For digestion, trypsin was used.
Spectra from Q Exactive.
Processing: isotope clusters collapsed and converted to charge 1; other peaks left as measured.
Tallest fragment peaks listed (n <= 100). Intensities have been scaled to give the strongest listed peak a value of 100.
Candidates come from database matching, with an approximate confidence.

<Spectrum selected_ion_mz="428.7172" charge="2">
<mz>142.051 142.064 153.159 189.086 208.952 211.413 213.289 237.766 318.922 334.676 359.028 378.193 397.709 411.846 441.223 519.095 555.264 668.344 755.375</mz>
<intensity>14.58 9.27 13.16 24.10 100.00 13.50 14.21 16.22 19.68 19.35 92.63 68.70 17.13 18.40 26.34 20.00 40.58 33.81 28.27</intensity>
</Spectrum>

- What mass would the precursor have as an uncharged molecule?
  855.420 Da, which is the difference m/z − 1.00728 multiplied by 2.

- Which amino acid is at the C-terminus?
  Arginine, symbol R.

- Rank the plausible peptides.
  TSLNHER
Posterior probability: 0.98
Competing matches: none close

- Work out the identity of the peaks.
  b2	189.09
y5(2+)	334.68
y6(2+)	378.19
y3	441.22
y4	555.26
y5	668.34
y6	755.38

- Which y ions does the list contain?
  y3, y4, y5 and y6.

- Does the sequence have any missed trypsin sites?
  It has none.